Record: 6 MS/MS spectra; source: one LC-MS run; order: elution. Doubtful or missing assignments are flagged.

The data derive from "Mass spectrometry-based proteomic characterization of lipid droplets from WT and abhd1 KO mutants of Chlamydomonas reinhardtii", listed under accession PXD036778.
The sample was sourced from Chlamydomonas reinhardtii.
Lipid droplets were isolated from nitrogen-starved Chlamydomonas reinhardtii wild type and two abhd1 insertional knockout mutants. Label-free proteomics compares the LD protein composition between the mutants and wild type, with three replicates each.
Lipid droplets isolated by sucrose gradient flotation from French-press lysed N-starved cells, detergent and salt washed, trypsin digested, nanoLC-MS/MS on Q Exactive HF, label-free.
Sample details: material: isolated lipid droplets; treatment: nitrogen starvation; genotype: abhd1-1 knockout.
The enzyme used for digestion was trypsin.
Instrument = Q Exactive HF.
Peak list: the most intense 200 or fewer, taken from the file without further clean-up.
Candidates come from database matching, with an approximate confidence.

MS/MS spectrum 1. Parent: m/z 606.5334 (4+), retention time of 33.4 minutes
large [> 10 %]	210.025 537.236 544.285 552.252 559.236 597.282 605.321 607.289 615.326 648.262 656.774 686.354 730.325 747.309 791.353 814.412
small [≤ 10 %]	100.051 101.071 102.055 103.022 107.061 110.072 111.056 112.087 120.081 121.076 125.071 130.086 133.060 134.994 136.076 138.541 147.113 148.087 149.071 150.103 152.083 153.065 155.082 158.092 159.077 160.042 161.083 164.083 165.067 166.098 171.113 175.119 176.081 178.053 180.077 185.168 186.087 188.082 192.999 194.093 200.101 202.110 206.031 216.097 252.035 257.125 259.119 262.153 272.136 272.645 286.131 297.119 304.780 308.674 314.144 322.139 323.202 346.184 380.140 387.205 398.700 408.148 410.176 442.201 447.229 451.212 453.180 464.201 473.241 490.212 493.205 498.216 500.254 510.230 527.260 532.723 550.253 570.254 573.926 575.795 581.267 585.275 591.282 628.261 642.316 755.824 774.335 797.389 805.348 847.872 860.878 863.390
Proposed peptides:
  QGQQQPAAAAEHTPGVQAAPTGNR with a calcium ion in place of two protons (+37.947 Da) (unlocalised) (probable)
Protein: Uncharacterized protein (CHLRE_06g278102v5, A0A2K3DNW4)
Ion assignments: y1 at 175.119; y3 at 346.184; y4 at 447.229; y5 at 544.285; y5(2+) at 272.645; y6 at 615.326; y7 at 686.354; y8 at 814.412; b2 at 186.087; b3 at 314.144; b4 at 442.201; b5 at 570.254; b12(2+) at 628.261; b15(2+) at 755.824; b16(2+) at 805.348; y2-NH3 at 272.136; y5-NH3 at 527.260; y8-NH3 at 797.389; y8-H2O(2+) at 398.700; y12-H2O(2+) at 575.795; b3-NH3 at 297.119; b5-H2O at 552.252; b9-NH3 at 863.390; b15-NH3(2+) at 747.309; b17-NH3(2+) at 860.878; a1 at 101.071; a2 at 158.092; int(PG) at 155.082; int(TG) at 159.077; int(QA) at 200.101; int(QQ) at 257.125; imm H at 110.072; imm R-NH3 at 112.087

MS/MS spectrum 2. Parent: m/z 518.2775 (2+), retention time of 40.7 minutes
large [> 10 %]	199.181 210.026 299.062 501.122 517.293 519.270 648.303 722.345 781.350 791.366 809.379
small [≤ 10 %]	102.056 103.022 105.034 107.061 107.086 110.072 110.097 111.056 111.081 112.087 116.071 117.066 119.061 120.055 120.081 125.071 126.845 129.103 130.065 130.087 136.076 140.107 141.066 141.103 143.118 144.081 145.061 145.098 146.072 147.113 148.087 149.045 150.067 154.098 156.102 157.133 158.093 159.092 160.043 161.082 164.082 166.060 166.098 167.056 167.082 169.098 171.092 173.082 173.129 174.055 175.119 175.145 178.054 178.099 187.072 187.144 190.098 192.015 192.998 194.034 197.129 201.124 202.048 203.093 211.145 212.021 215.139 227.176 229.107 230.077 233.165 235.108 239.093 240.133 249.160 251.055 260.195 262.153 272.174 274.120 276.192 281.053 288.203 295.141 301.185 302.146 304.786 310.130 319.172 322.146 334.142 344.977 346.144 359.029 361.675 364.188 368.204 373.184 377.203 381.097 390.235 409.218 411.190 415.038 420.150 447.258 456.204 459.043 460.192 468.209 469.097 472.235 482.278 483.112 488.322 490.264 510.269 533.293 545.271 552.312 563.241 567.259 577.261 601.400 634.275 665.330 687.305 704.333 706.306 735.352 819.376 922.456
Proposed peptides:
  ILSDTW[+31.9898]IR (probable)
Precursor error: +0.8 ppm; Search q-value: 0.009; Protein: Putative ABC transporter (CrMRP2, Q50JT7)
Ion assignments: y1 at 175.119; y2 at 288.203; y5 at 722.345; y5(2+) at 361.675; y6 at 809.379; y7 at 922.456; b2 at 227.176; y1-NH3 at 158.093; y5-H2O at 704.333; y6-H2O at 791.366; a2 at 199.181; int(LS-CO) at 173.129; int(LS) at 201.124; imm R-NH3 at 112.087; imm W at 159.092

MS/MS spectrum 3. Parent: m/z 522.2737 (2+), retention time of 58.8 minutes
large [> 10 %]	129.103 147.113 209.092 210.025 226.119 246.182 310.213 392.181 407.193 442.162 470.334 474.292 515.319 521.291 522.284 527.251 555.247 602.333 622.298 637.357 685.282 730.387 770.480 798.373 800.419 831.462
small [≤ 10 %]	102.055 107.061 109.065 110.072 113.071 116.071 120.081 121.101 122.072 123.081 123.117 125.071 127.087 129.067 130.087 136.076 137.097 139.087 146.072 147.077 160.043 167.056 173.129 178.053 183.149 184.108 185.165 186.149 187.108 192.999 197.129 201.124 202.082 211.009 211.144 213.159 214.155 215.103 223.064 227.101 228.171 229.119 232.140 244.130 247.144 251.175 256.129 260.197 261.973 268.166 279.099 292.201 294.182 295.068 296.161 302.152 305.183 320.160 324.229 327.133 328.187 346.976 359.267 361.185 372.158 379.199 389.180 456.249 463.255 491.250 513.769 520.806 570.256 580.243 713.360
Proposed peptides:
  DKYYDLVK (secure)
Precursor error: -0.6 ppm; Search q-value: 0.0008; Protein: Uncharacterized protein (CHLRE_09g405500v5, A0A2K3DF70)
Ion assignments: y1 at 147.113; y2 at 246.182; y3 at 359.267; y4 at 474.292; y5 at 637.357; y6 at 800.419; b2 at 244.130; b3 at 407.193; b4 at 570.256; b5 at 685.282; b6 at 798.373; y1-H2O at 129.103; y1-NH3 at 130.087; y2-H2O at 228.171; y7-NH3(2+) at 456.249; b2-H2O at 226.119; b2-NH3 at 227.101; b3-H2O at 389.180; a3 at 379.199; int(DLV) at 328.187; int(YDL) at 392.181; int(YYD) at 442.162; int(YDLV) at 491.250; int(YYDL) at 555.247; imm Y at 136.076

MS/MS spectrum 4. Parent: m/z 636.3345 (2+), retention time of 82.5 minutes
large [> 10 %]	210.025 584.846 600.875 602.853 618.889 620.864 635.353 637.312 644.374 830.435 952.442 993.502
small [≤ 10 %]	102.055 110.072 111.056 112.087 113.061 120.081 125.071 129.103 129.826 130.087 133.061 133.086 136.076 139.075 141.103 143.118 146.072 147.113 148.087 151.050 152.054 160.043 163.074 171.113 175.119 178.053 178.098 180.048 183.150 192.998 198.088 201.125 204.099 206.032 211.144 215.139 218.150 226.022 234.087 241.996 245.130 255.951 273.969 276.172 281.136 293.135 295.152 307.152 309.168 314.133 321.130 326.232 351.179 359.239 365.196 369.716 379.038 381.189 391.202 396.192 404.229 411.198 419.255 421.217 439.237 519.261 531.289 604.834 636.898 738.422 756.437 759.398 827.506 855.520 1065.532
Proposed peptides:
  FKYADIGDALR picked at isotope +3 (probable)
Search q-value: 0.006; Protein: Uncharacterized protein (CHLRE_05g233305v5, A0A2K3DRU1)
Ion assignments: y1 at 175.119; y3 at 359.239; y5 at 531.289; y6 at 644.374; y7 at 759.398; y8 at 830.435; y9 at 993.502; b2 at 276.172; b3 at 439.237; imm R-NH3 at 112.087; imm F at 120.081; imm Y at 136.076

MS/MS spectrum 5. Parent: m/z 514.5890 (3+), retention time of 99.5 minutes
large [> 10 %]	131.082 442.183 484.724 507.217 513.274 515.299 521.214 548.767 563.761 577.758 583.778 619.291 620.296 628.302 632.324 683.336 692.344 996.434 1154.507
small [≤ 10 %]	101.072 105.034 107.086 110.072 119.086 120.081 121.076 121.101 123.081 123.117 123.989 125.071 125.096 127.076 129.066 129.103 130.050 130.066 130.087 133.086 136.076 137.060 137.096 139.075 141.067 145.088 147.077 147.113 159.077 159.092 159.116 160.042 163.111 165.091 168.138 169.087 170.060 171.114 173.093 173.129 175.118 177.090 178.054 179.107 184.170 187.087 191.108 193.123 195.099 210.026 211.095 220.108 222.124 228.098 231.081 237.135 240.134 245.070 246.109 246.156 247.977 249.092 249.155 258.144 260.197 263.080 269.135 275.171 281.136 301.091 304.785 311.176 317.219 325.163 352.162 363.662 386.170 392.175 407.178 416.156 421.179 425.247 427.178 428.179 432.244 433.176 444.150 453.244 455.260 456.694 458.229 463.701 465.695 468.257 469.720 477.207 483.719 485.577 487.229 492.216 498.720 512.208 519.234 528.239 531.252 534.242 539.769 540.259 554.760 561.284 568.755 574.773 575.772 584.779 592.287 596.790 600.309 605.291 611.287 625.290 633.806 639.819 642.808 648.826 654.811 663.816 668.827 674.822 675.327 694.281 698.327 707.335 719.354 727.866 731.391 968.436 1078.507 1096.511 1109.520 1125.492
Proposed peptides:
  SASLSPPYAELIQK with a calcium ion in place of two protons (+37.947 Da) (unlocalised) (probable)
Protein: Betaine lipid synthase (BTA1, Q6DN05)
Ion assignments: y1 at 147.113; y2 at 275.171; y9(2+) at 548.767; y10(2+) at 592.287; y11(2+) at 648.826; y12(2+) at 692.344; y13(2+) at 727.866; y13(3+) at 485.577; b2 at 159.077; b3 at 246.109; b11 at 1154.507; y1-H2O at 129.103; y1-NH3 at 130.087; y2-NH3 at 258.144; y9-H2O(2+) at 539.769; y9-NH3(2+) at 540.259; y10-NH3(2+) at 583.778; y11-H2O(2+) at 639.819; y12-H2O(2+) at 683.336; y13-NH3(2+) at 719.354; b2-H2O at 141.067; b3-H2O at 228.098; a2 at 131.082; imm Q at 101.072; imm Y at 136.076

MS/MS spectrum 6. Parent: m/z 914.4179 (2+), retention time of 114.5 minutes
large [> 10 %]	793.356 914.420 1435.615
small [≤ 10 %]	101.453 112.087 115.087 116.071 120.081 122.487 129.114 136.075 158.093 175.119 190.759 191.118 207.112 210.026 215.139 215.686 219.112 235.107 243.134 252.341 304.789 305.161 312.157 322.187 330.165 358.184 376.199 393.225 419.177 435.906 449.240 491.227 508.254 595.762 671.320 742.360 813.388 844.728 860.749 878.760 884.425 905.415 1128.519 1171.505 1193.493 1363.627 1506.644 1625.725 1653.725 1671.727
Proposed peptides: unidentified